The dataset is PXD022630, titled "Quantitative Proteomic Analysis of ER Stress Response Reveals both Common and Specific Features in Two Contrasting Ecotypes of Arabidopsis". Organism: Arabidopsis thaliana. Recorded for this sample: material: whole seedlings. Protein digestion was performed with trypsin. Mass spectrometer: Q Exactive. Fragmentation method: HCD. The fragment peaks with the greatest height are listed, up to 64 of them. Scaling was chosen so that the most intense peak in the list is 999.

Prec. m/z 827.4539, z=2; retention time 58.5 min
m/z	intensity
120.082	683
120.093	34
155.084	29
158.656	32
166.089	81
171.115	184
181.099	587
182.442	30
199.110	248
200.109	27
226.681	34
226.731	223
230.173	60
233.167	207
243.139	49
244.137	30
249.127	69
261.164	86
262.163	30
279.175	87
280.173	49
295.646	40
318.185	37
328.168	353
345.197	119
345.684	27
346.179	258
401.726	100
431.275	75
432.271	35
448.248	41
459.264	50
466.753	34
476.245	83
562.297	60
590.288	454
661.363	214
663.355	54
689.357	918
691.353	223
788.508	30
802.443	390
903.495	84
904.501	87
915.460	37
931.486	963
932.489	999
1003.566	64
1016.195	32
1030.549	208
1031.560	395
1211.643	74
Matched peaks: 166.089 = y1 +F | 279.175 = y2 +L | 345.197 = b1 +(tmt)-D | 476.245 = b2 +M | 590.288 = b3 +N | 689.357 = b4 +V | 802.443 = b5 +I | 931.486 = b6 +E | 1030.549 = b7 +V | 261.164 = y2-H2O | 1211.643 = b9-NH3 | 448.248 = a2 | 562.297 = a3 | 661.363 = a4 | 903.495 = a6 | 171.115 = int. PT-CO | 181.099 = int. PT-H2O | 199.110 = int. PT | 243.139 = int. IE | 249.127 = int. TF | 328.168 = int. PTF-H2O | 346.179 = int. PTF | 459.264 = int. PTFL | 120.082 = immonium F | 230.173 = tag ion | 262.163 = y2-H2O 13C | 904.501 = a6 13C | 932.489 = b6 13C
Peptide: (tmt)-DMNVIEVPTFLF
Reliability: secure
PTMs: a TMT 6/10/11-plex tag on the N-terminus; Chemical formula: C75[13C]4H121N14[15N]O21S; Calculated monoisotopic mass: 1652.8687 Da; Mass error: +14.9 ppm; Share of listed intensity explained: 80%; Backbone bonds with an ion: 9 of 11; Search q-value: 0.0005; Cleavage: one end was not made by the enzyme; Order not shown by the fragments: P8-F10